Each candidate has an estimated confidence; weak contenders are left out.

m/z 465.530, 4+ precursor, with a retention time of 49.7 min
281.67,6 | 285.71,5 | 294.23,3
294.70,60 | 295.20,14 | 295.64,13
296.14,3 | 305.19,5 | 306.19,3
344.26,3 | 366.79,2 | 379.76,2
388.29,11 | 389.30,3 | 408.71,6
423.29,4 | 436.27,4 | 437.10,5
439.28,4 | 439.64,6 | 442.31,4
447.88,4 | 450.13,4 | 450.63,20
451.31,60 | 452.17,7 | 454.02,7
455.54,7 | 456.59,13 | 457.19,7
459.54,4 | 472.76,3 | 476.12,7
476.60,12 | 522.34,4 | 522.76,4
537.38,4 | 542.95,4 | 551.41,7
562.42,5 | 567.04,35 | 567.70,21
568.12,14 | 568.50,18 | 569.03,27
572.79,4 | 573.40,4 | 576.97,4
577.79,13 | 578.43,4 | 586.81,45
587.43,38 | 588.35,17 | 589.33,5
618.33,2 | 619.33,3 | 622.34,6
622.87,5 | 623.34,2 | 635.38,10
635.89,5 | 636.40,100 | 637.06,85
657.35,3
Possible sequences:
* (tmtpro)-REPEVVSAVHK(tmtpro) | 99%
Mods: a TMTpro tag on the N-terminus and a TMTpro tag on K11; Intensity explained: 36%; Bonds covered: 3 of 10; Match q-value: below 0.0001
Explained peaks: y2++ = 294.70, y1+ = 451.31, y1+ M+1 = 452.17, b8-H2O++ or y8-H2O++ = 577.79, y8++ or b8++ = 586.81, y9++ = 635.38, b9++ = 636.40

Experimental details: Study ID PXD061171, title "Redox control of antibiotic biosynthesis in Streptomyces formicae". The sample was obtained from Streptomyces formicae. Sample details: material: whole-cell biomass; medium: SFM agar; time: 5 days growth. The enzyme used for digestion was trypsin. Spectra from Orbitrap Eclipse, fragmentation method CID. MS2 resolution: low (0.5 m/z tolerance).